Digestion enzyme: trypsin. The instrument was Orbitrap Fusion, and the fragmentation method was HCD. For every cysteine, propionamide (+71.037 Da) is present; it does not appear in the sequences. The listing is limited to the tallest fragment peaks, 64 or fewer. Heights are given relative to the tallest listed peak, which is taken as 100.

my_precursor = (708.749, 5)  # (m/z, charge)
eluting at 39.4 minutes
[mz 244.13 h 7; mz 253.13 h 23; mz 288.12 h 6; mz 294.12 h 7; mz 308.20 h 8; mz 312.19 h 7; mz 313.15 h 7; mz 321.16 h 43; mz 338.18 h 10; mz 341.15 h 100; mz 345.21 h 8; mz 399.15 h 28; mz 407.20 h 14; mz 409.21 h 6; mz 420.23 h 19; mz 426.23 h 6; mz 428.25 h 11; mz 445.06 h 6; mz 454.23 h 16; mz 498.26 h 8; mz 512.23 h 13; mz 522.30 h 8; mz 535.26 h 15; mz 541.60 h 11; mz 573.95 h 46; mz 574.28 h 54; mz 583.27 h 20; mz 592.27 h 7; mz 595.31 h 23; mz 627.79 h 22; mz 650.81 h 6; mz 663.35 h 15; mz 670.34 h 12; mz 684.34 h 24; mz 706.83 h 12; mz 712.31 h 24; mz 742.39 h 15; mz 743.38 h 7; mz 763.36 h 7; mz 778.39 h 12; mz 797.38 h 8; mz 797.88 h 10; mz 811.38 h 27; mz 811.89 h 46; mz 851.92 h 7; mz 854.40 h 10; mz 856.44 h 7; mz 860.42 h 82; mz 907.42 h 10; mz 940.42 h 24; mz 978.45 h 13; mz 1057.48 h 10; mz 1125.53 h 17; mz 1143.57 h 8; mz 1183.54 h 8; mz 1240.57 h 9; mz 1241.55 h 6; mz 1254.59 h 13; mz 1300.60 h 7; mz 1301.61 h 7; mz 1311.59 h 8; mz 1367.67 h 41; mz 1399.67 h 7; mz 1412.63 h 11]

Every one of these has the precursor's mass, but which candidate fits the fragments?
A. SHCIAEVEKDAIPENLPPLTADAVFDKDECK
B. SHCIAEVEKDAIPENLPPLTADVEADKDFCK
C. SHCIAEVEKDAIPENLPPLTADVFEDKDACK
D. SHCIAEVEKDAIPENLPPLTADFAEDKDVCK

(D)

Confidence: 99%
Fragment ions:
int KD	244.13
int TAD	288.12
int LPP	308.20
int PLT	312.19
y2	321.16
int PEN	341.15
b3	399.15
y3	420.23
int KDAI	428.25
int PLTAD	498.26
b4	512.23
y4	535.26
y14+++	541.60
y15+++	573.95
y15+++ isotope	574.28
b5	583.27
b10++	592.27
int PPLTAD	595.31
b11++	627.79
y5	663.35
b12++	684.34
y12++	706.83
b6	712.31
y13++	763.36
y6	778.39
b14++	797.38
b14++ isotope	797.88
b7	811.38
y14++	811.89
y15-NH3++	851.92
b15++	854.40
y15++	860.42
y7	907.42
b8	940.42
y8	978.45
y9	1125.53
y20++	1143.57
b10	1183.54
y10	1240.57
b11	1254.59
y11	1311.59
b12	1367.67
y12	1412.63